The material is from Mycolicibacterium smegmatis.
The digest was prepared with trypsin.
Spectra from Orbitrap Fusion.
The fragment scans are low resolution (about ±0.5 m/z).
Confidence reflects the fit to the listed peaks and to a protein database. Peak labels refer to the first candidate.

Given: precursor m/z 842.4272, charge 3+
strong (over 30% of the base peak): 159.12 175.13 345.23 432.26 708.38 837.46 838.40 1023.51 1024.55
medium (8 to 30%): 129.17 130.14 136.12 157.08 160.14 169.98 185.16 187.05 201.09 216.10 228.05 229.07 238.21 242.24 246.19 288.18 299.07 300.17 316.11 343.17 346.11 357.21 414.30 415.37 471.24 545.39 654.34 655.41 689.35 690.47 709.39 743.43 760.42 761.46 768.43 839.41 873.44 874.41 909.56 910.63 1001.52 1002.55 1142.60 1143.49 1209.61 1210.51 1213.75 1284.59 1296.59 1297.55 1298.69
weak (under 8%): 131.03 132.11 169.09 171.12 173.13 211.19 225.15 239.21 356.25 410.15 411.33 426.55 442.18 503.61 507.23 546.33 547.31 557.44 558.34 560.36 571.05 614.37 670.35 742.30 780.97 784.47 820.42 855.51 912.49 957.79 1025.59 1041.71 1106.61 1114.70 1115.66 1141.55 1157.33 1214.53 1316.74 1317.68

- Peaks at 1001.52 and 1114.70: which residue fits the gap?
  For a gap of 113.18, the match is leucine or isoleucine (L/I), with residue mass 113.08.

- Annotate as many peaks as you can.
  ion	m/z
immonium W	159.12
y8	1023.51
y7	837.46
y6	708.38
y8 13C	1024.55
y7 13C	838.40
y4	432.26
y1	175.13
y3	345.23
y5	545.39
y6 13C	709.39
b8	760.42
b9	873.44
b7	689.35
b16(2+)	909.56
b10	1001.52
b8 13C	761.46
y2	288.18
y10	1296.59
y1-H2O	157.08
b5-H2O	471.24
y9	1209.61
b9 13C	874.41
b10 13C	1002.55
immonium Y	136.12
y7-NH3	820.42
b6	560.36
b13	1316.74
y3(2+)	173.13
b9-H2O	855.51
b13 13C	1317.68
b8-H2O	742.30
y5 13C	546.33
b11	1114.70

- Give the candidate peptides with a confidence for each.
  KTGTTAEALQLDSWWEYLSGIR - secure, 99%

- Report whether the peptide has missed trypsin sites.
  Yes; the enzyme missed 1, after K1.

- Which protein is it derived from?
  Acetolactate synthase (ilvB, I7FZV4), residues 368 to 389.